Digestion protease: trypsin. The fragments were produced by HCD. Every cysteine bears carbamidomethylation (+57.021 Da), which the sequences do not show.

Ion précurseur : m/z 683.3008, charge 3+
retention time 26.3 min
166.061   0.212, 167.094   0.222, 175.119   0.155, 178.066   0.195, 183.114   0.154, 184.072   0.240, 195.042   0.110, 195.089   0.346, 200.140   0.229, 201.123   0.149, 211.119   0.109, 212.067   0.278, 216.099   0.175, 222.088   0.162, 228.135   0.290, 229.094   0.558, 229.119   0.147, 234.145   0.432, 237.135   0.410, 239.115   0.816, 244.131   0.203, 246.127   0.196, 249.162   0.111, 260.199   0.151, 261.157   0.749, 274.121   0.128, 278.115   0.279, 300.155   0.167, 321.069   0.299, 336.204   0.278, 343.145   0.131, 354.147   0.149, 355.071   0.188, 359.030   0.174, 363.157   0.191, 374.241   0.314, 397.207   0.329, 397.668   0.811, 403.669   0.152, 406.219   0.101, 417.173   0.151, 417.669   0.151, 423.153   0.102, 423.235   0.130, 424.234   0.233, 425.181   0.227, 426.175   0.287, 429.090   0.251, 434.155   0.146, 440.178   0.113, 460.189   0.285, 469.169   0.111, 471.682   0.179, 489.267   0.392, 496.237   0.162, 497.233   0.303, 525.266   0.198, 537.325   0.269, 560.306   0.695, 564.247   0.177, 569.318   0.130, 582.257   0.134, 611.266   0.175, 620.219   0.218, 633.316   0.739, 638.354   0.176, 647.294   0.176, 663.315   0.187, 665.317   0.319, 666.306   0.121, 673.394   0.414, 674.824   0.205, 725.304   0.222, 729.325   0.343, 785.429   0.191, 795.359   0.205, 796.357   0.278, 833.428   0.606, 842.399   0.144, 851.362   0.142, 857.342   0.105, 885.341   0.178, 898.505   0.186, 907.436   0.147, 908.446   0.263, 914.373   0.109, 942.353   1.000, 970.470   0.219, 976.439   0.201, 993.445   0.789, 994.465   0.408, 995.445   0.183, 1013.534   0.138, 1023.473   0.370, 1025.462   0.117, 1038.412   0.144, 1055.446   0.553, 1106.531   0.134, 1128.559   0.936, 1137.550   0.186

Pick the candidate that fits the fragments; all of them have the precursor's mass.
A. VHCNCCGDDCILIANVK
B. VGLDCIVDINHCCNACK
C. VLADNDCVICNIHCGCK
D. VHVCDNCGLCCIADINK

D

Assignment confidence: 0.99
Matched peaks:
942.35 → b8+
993.45 → y8+
261.16 → y2+
560.31 → y5+
833.43 → y7+
1055.45 → b9+
673.39 → y6+
237.14 → b2+
489.27 → y4+
374.24 → y3+
497.23 → y8++
460.19 → int. CIAD
336.20 → b3+
725.30 → b6+
244.13 → y2-NH3+
976.44 → y8-NH3+
363.16 → b6++
471.68 → b8++
885.34 → b7+
611.27 → b5+
300.16 → int. IAD
496.24 → b4+
354.15 → b6-H2O++
434.16 → int. LCC
1038.41 → b9-NH3+
1106.53 → y9+
857.34 → a7+